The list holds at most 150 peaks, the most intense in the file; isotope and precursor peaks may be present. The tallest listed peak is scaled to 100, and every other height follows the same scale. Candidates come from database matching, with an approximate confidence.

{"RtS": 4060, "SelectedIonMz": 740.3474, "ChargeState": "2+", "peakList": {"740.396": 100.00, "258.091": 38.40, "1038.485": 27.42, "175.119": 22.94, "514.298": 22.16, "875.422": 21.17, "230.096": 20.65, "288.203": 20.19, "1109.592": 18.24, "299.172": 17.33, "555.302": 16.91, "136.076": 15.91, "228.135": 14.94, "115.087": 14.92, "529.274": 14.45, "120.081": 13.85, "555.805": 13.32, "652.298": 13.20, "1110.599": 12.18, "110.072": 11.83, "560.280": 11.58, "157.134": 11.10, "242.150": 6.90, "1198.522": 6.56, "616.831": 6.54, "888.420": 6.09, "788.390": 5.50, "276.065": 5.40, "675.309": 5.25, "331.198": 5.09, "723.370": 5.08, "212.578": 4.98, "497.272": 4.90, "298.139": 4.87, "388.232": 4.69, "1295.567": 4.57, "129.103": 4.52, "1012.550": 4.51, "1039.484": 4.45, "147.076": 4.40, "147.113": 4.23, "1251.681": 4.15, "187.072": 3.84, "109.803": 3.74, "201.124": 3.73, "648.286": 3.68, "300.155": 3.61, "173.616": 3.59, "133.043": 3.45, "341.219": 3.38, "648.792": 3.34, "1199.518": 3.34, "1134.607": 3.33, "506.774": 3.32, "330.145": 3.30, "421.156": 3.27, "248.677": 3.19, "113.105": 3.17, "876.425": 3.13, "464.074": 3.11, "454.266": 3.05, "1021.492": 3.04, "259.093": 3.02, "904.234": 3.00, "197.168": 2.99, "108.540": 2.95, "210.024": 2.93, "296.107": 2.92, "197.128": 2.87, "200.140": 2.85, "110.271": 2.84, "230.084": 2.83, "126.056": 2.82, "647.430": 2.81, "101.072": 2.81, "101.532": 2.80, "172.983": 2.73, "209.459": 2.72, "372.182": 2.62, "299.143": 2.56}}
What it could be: {"AIPC[+57.0215]YSLDGDNVR": "99%"}
Formula: C62H98N18O22S; Error: -1.4 ppm; Source protein: Bifunctional 3'-phosphoadenosine 5'-phosphosulfate synthase 2 (PAPSS2, O95340); Protein positions: 70-82; Neutral mass: 1478.680 Da; Cleavage: one end was not made by the enzyme
Peaks accounted for:
133.04	immonium C(cam)
136.08	immonium Y
157.13	a2
175.12	y1
388.23	y3
421.16	int(PC[+57.0215]Y)
560.28	y5
648.29	y11++
648.79	y11++ iso1
675.31	y6
788.39	y7
875.42	y8
876.43	y8 iso1
1038.49	y9
1039.48	y9 iso1
1198.52	y10
1199.52	y10 iso1
1295.57	y11

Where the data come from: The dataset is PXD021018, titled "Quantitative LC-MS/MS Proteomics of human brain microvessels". The sample under study is from Homo sapiens. Sample conditions: material: brain microvessels; extract: tryptic peptides (FASP). The proteins had been digested by trypsin. Acquisition: HCD on Q Exactive HF.